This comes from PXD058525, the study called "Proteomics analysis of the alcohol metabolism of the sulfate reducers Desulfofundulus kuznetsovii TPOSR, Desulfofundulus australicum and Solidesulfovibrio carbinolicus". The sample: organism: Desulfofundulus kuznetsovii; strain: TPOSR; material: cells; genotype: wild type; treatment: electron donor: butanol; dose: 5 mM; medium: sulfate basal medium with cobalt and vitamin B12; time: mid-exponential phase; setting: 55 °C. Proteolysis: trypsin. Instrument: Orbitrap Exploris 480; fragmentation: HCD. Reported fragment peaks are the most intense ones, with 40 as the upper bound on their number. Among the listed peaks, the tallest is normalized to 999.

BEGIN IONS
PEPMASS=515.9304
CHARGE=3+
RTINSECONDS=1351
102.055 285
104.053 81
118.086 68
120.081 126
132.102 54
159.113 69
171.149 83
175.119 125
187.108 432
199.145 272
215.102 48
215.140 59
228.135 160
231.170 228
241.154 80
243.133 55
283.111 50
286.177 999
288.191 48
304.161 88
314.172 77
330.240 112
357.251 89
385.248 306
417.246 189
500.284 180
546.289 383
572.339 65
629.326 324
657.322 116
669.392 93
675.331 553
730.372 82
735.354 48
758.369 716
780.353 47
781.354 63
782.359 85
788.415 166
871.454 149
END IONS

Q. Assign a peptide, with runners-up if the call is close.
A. RITEEELEELER
Posterior probability: 0.99
Not ruled out: nothing close

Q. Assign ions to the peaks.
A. y1 (175.119), y2 (304.161), y3 (417.246), y4 (546.289), y5 (675.331), y6 (788.415), b4 (500.284), b5 (629.326), b6 (758.369), b7 (871.454), y5-H2O (657.322), a6 (730.372), internal IT (215.140), internal EL (243.133), E immonium (102.055)

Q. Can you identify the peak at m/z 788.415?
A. Peak m/z 788.415 -> y6: the last 6 residues (LEELER), charge 1+.

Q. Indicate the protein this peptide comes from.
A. DNA-binding transcriptional regulator, GntR family (SAMN02745219_00758, A0A1M6CUF7, Desulfofundulus thermosubterraneus), residues 108 to 119.

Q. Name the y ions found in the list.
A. y1, y2, y3, y4, y5 and y6.